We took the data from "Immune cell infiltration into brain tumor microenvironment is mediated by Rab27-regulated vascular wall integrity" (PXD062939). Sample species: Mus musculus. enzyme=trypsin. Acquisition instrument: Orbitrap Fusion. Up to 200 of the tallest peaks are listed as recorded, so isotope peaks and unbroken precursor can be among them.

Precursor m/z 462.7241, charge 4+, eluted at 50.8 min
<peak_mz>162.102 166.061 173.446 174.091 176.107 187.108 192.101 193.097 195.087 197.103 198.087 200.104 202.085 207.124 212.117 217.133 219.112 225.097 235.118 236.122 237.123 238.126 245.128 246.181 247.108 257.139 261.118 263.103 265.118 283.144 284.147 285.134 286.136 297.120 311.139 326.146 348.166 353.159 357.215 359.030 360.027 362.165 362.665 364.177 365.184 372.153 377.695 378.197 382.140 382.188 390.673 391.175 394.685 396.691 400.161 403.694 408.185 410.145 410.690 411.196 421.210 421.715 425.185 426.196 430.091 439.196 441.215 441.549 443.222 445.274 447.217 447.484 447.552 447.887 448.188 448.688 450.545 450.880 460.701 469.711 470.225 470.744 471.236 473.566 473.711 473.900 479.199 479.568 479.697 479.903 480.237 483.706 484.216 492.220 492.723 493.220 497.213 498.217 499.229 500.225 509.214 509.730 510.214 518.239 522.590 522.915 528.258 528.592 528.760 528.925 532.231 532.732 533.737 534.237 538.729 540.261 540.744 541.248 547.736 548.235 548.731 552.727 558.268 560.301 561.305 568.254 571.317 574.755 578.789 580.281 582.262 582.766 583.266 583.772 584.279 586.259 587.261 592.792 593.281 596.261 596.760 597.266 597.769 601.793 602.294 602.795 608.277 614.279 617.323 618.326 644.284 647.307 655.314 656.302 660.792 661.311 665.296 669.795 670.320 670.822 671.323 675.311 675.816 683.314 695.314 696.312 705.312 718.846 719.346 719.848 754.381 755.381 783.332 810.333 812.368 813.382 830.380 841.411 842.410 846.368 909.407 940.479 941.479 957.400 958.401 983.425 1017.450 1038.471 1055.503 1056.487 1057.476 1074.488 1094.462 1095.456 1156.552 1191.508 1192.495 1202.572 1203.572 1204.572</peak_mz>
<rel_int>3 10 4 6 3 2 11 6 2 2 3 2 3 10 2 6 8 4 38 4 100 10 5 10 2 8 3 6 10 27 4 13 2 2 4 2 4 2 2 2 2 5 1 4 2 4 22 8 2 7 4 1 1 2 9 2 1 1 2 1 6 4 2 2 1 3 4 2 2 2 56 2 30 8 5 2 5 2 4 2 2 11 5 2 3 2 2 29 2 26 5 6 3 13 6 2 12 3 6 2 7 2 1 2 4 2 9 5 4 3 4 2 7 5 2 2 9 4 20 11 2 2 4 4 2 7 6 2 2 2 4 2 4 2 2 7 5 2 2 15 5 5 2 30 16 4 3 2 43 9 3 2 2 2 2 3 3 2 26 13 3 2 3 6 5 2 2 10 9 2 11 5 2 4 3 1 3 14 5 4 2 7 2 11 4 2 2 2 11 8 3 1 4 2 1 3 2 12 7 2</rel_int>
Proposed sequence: TYFPHFDVSHGS[Formyl]AQVK
Conf.: 0.90
Close rivals: none close
Modifications: formylation on S12
Elemental formula: C85H118N22O25
Monoisotopic mass: 1846.8638 Da
Intensity explained: 64%
Bonds covered: 13 of 15
Neutral mass: 1846.867 Da
Peak assignments:
  187.108 int. VS
  195.087 int. HG
  197.103 int. SH-CO
  200.104 int. AQ
  207.124 int. PH-CO
  217.133 int. FP-CO
  225.097 int. SH
  235.118 int. PH
  236.122 int. PH+i
  237.123 a2
  238.126 a2+i
  245.128 int. FP
  246.181 y2
  247.108 b2-H2O
  257.139 int. HF-CO
  263.103 int. FD
  265.118 b2
  283.144 int. YF-CO
  284.147 int. YF-CO+i
  285.134 int. HF
  286.136 int. HF+i
  311.139 int. YF
  357.215 y3-NH3
  372.153 int. GS[Formyl]AQ
  377.695 y7^2
  378.197 y7^2+i
  382.188 int. FPH
  396.691 y14^4
  400.161 int. HFD
  421.210 y8^2
  421.715 y8^2+i
  445.274 y4
  447.217 y12^3
  447.552 y12^3+i
  447.887 y12^3+2i
  470.744 y9^2
  479.568 y13^3
  479.903 y13^3+i
  480.237 y13^3+2i
  492.220 b13^3
  497.213 int. PHFD
  498.217 int. PHFD+i
  499.229 int. HFDV
  528.258 y10^2
  528.760 y10^2+i
  560.301 y5
  561.305 y5+i
  592.792 y11-H2O^2
  593.281 y11-NH3^2
  601.793 y11^2
  602.294 y11^2+i
  602.795 y11^2+2i
  617.323 y6
  618.326 y6+i
  661.311 y12-H2O^2
  670.320 y12^2
  670.822 y12^2+i
  671.323 y12^2+2i
  683.314 int. PHFDVS
  718.846 y13^2
  719.346 y13^2+i
  719.848 y13^2+2i
  754.381 y7
  755.381 y7+i
  841.411 y8
  842.410 y8+i
  940.479 y9
  941.479 y9+i
  1038.471 y10-NH3
  1055.503 y10
  1202.572 y11
  1203.572 y11+i
  1204.572 y11+2i